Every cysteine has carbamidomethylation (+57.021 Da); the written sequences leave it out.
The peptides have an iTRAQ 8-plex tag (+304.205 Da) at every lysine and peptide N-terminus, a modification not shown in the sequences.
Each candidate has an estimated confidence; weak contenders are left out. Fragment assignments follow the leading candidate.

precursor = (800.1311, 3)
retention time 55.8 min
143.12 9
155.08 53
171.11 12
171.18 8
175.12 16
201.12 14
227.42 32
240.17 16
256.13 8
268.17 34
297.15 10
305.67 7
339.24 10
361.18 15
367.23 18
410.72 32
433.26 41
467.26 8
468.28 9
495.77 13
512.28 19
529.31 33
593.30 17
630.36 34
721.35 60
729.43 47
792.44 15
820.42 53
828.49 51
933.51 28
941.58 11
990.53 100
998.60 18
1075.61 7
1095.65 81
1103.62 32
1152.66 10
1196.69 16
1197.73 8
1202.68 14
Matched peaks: y1+ +R at 175.12, y5+ at 529.31, y6+ +T at 630.36, y7+ +V at 729.43, y8+ +V at 828.49, y9+ +I at 941.58, y10+ +G at 998.60, y11+ +P at 1095.65, y12+ +T at 1196.69, b1+ +Q at 433.26, b2+ +C at 593.30, b3+ +Q at 721.35, b4+ +V at 820.42, b5+ +L at 933.51, b6+ +G at 990.53, b7+ +I at 1103.62, b8+ +V at 1202.68, y5-NH3+ at 512.28, a4+ at 792.44, internal LG-CO at 143.12, internal PG at 155.08, internal LG at 171.11, internal VT at 201.12, internal TPG at 256.13, internal PGI at 268.17, internal PGIV at 367.23
Interpretation: QCQVLGIVTPGIVVTPIGSR
ID confidence: confident
Formula: C99[13C]7H184N29[15N]O30S
Calculated monoisotopic mass: 2397.3721 Da
Intensity explained: 82%
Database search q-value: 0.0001
Protein match: F-box protein 22 (FBXO22, A0A8C2QY18)
Protein positions: 187-206
Species: Capra hircus
Measured neutral mass: 2397.371 Da
Order not fixed by the main ion series: P16-S19

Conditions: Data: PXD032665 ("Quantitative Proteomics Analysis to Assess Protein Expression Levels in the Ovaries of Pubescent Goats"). Species: Capra hircus. Sample conditions: strain: Anhui white goat; material: ovary; itraq mix: prepubertal and pubertal ovaries. Proteins were subjected to digestion with trypsin. Instrument used: Q Exactive HF.